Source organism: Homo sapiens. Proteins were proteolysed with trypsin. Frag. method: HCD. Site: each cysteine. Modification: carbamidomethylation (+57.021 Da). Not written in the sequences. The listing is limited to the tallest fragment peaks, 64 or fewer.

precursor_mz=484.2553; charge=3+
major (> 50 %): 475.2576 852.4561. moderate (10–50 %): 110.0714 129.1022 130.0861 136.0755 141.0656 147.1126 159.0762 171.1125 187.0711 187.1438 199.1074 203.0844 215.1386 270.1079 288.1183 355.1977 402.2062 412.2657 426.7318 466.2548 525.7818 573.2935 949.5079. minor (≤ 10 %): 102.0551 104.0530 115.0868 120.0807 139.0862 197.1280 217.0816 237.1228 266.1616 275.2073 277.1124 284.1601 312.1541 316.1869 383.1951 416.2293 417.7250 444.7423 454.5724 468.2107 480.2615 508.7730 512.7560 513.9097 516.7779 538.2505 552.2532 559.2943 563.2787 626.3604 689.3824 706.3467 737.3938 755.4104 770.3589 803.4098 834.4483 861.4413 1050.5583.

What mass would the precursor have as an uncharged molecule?
The neutral mass is 1449.744 Da, from (m/z − 1.00728) × 3.

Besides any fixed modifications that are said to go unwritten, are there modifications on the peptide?
No, none.

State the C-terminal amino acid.
Lysine (K).

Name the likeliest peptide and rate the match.
ADTLTPPEVDHKK
Assignment confidence: 99%

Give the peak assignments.
- imm. E, 102.0551
- imm. H, 110.0714
- y1-H2O, 129.1022
- y1-NH3, 130.0861
- y1, 147.1126
- a2, 159.0762
- internal TP-CO, 171.1125
- b2, 187.0711
- internal TL-CO, 187.1438
- internal TL-H2O, 197.1280
- internal TP, 199.1074
- internal TL, 215.1386
- internal DT, 217.0816
- internal HK, 266.1616
- b3-H2O, 270.1079
- y2, 275.2073
- b3, 288.1183
- internal TLT, 316.1869
- b4-H2O, 383.1951
- y3, 412.2657
- y7-H2O^2, 417.7250
- y7^2, 426.7318
- y8-H2O^2, 466.2548
- y8^2, 475.2576
- y9-H2O^2, 516.7779
- y9^2, 525.7818
- internal PPEVD, 538.2505
- y5, 626.3604
- internal PEVDHK, 706.3467
- y6-H2O, 737.3938
- y6, 755.4104
- y7-H2O, 834.4483
- y7, 852.4561
- y8, 949.5079
- y9, 1050.5583